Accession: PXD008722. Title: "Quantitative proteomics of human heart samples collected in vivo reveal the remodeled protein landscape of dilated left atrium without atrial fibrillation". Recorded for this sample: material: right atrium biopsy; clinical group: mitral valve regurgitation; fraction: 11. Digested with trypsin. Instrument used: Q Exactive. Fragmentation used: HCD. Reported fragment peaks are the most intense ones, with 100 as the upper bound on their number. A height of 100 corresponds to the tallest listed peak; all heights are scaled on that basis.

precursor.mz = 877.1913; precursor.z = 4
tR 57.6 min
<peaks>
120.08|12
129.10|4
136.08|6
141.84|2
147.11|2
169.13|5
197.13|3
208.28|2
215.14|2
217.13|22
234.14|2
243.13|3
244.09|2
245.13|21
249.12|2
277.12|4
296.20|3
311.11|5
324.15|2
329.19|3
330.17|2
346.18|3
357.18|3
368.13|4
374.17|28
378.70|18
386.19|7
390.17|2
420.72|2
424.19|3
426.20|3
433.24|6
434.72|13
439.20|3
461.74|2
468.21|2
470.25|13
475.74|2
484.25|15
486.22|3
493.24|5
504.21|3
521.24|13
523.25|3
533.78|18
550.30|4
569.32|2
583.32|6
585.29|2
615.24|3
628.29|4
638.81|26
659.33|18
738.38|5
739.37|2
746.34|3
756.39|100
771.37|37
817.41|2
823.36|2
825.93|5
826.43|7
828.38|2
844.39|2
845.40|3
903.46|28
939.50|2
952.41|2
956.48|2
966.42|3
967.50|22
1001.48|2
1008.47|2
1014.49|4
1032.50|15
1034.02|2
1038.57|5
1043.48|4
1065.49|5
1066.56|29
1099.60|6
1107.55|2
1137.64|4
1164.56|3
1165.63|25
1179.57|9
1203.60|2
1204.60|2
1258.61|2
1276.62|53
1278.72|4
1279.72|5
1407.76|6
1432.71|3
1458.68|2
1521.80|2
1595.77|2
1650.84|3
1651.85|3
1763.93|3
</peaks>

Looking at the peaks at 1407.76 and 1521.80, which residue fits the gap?
The spacing of 114.04 matches asparagine (N), whose residue mass is 114.04.

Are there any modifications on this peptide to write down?
Yes, the peptide is modified: oxidation on M17.

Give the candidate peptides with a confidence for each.
SAIRDNNPVVVLENELM(ox)YGVPFEFPPEAQSK (0.99)

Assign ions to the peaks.
120.08 F immonium, 129.10 y1-H2O+, 136.08 Y immonium, 147.11 y1+, 169.13 int. PV-CO, 197.13 int. PV, 215.14 int. LE-CO, 217.13 int. PF-CO, 234.14 y2+, 243.13 int. LE, 244.09 int. EN, 245.13 int. PF, 249.12 int. FE-CO, 277.12 int. FE, 296.20 int. PVV, 311.11 int. M(ox)Y, 324.15 int. PPE, 330.17 y6++, 357.18 int. LEN, 368.13 int. M(ox)YG, 374.17 int. PFE, 378.70 y7++, 386.19 b7++, 390.17 int. ELM(ox), 424.19 int. LM(ox)Y, 426.20 b8-NH3++, 433.24 y4+, 434.72 b8++, 475.74 b9-NH3++, 484.25 b9++, 486.22 int. LENE, 504.21 int. NELM(ox), 521.24 int. PFEF, 523.25 int. PPEAQ, 533.78 b10++, 583.32 b11++, 638.81 y11++, 659.33 y6+, 738.38 y7-H2O+, 756.39 y7+, 771.37 b7+, 817.41 b15-NH3++, 825.93 b15++, 826.43 b15++ M+1, 903.46 y8+, 939.50 a9+, 967.50 b9+, 1014.49 y9-H2O+, 1032.50 y9+, 1038.57 a10+, 1066.56 b10+, 1137.64 a11+, 1165.63 b11+, 1179.57 y10+, 1258.61 y11-H2O+, 1276.62 y11+, 1278.72 b12+, 1279.72 b12+ M+1, 1407.76 b13+, 1432.71 y13+, 1521.80 b14+, 1595.77 y14+, 1650.84 b15+, 1651.85 b15+ M+1, 1763.93 b16+

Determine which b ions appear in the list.
b7, b8, b9, b10, b11, b12, b13, b14, b15 and b16.

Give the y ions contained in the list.
y1, y2, y4, y6, y7, y8, y9, y10, y11, y13 and y14.